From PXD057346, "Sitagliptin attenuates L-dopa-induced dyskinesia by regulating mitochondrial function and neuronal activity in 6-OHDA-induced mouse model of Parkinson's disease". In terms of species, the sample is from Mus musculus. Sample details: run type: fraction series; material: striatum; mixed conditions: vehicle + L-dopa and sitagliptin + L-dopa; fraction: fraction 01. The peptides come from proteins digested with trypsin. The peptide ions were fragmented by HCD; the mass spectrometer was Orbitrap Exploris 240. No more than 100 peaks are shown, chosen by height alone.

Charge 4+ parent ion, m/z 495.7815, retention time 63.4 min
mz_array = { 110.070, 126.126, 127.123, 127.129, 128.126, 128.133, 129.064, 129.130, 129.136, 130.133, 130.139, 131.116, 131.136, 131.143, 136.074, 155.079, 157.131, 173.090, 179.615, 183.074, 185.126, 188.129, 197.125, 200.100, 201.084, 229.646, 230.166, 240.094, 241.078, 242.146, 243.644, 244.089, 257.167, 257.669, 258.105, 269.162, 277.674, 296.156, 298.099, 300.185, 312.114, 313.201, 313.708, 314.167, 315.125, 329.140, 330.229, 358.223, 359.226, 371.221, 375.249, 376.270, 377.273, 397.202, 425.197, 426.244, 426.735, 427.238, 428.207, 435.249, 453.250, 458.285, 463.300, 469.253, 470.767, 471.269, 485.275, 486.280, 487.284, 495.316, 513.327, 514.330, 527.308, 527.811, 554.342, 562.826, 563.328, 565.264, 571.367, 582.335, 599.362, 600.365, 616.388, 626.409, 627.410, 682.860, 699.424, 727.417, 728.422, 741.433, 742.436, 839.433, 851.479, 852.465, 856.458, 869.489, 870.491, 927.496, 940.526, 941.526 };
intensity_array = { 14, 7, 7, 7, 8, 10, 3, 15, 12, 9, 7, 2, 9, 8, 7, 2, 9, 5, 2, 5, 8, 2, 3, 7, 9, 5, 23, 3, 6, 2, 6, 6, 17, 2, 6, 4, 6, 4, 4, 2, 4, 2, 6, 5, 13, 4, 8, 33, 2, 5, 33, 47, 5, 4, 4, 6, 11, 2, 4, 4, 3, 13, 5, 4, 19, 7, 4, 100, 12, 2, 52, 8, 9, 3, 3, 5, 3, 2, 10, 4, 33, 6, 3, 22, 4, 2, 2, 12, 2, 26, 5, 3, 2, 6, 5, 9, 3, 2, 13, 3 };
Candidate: (tmt)-QQLQEALAQDLHK(tmt) (near certain, 99%)
Modified residues: a TMT 6/10/11-plex tag on the N-terminus and a TMT 6/10/11-plex tag on K13
Explained intensity: 87%
Bond coverage: 12 of 12
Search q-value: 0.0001
Protein match: Aldehyde dehydrogenase family 3 member B1 (Aldh3b1, Q80VQ0)
Protein positions: 42-54
Protein's organism: Mus musculus
Measured neutral mass: 1979.097 Da
Order not fixed by the main ion series: none
Annotated peaks: 110.070 -> imm(H) | 126.126 -> reporter ion | 127.123 -> reporter ion | 127.129 -> reporter ion | 128.126 -> reporter ion | 128.133 -> reporter ion | 129.130 -> reporter ion | 129.136 -> reporter ion | 130.133 -> reporter ion | 130.139 -> reporter ion | 131.136 -> reporter ion | 131.143 -> reporter ion | 157.131 -> AL-CO internal | 173.090 -> EA-CO internal | 183.074 -> EA-H2O internal | 185.126 -> AL internal | 200.100 -> AQ internal | 201.084 -> EA internal | 230.166 -> cleaved tag | 240.094 -> QE-H2O internal | 242.146 -> QL internal | 244.089 -> QD internal | 257.167 -> y_2^2+ | 257.669 -> y_2^2+ M+1 | 258.105 -> QE internal | 296.156 -> EAL-H2O internal | 313.708 -> y_3^2+ | 314.167 -> EAL internal | 315.125 -> AQD internal | 329.140 -> QEA internal | 330.229 -> a_1 | 358.223 -> b_1 | 359.226 -> b_1 M+1 | 371.221 -> y_4^2+ | 376.270 -> y_1 | 377.273 -> y_1 M+1 | 426.244 -> y_5-H2O^2+ | 426.735 -> y_5-NH3^2+ | 427.238 -> y_5-NH3^2+ M+1 | 428.207 -> LAQD internal | 435.249 -> y_5^2+ | 458.285 -> a_2 | 469.253 -> b_2-NH3 | 470.767 -> y_6^2+ | 471.269 -> y_6^2+ M+1 | 486.280 -> b_2 | 487.284 -> b_2 M+1 | 495.316 -> y_2-H2O | 513.327 -> y_2 | 514.330 -> y_2 M+1 | 527.308 -> y_7^2+ | 527.811 -> y_7^2+ M+1 | 562.826 -> y_8^2+ | 563.328 -> y_8^2+ M+1 | 571.367 -> a_3 | 582.335 -> b_3-NH3 | 599.362 -> b_3 | 600.365 -> b_3 M+1 | 626.409 -> y_3 | 627.410 -> y_3 M+1 | 682.860 -> y_10-NH3^2+ | 699.424 -> a_4 | 727.417 -> b_4 | 728.422 -> b_4 M+1 | 741.433 -> y_4 | 742.436 -> y_4 M+1 | 839.433 -> b_5-NH3 | 851.479 -> y_5-H2O | 852.465 -> y_5-NH3 | 856.458 -> b_5 | 869.489 -> y_5 | 870.491 -> y_5 M+1 | 927.496 -> b_6 | 940.526 -> y_6 | 941.526 -> y_6 M+1